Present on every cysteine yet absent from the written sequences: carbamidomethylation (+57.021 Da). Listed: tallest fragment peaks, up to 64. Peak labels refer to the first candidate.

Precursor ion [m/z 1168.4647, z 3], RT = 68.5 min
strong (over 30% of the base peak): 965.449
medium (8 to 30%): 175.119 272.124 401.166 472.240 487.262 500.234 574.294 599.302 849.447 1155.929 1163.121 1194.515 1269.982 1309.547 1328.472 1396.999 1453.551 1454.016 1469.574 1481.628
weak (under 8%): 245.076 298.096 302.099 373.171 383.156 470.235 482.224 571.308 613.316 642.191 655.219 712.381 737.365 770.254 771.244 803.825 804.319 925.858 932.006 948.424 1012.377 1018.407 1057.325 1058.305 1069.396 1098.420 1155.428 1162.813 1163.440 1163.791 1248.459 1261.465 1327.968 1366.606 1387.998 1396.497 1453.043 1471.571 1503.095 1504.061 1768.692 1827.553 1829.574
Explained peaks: 175.119 -> y1 +R; 487.262 -> y4 +PSQ; 574.294 -> y5 +S; 737.365 -> y6 +Y; 965.449 -> y8 +PM; 1194.515 -> y11 +GGD; 1309.547 -> y12 +N(deam); 1469.574 -> y13 +C; 803.825 -> y14++ +H; 925.858 -> y16++ +DE; 1069.396 -> y19++ +DGD; 1327.968 -> y23++; 1396.497 -> y24++ +H; 1453.043 -> y25++ +I; 272.124 -> b3 +VGD; 401.166 -> b4 +E; 500.234 -> b5 +V; 599.302 -> b6 +V; 712.381 -> b7 +I; 849.447 -> b8 +H; 1366.606 -> b12; 1481.628 -> b13 +D; 1768.692 -> b16 +GDD; 1155.428 -> b20++; 1269.982 -> b23++ +GGD; 470.235 -> y4-NH3; 948.424 -> y8-NH3; 1387.998 -> y24-NH3++; 383.156 -> b4-H2O; 482.224 -> b5-H2O; 1261.465 -> b23-NH3++; 373.171 -> a4; 472.240 -> a5; 571.308 -> a6; 245.076 -> DE internal; 298.096 -> HC internal; 302.099 -> GDE internal; 804.319 -> y14++ isotope; 1155.929 -> b20++ isotope; 1328.472 -> y23++ isotope; 1396.999 -> y24++ isotope; 1453.551 -> y25++ isotope
Candidate sequences:
1) VGDEVVIHCNQDDGDDEHCN(deam)GGDPMYSPSQR [0.99]
Modified residues: deamidation on N20
Monoisotopic mass: 3502.3732 Da
Precursor error: -0.3 ppm
Intensity explained: 80%
Species: Ruegeria pomeroyi
Measured neutral mass: 3502.372 Da
Residues whose order the peaks leave open: V1-D3, C9-D12, G14-D15, G21-D23, P24-M25, P28-Q30

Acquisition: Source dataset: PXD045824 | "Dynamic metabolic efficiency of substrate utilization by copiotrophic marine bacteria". The study covers Alteromonas macleodii and Ruegeria pomeroyi DSS-3. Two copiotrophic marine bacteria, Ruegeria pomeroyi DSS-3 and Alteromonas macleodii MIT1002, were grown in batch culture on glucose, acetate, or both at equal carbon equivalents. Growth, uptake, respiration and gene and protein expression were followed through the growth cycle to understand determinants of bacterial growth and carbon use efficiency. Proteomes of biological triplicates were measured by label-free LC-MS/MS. The enzyme used for digestion was trypsin. Acquisition instrument: Orbitrap Fusion.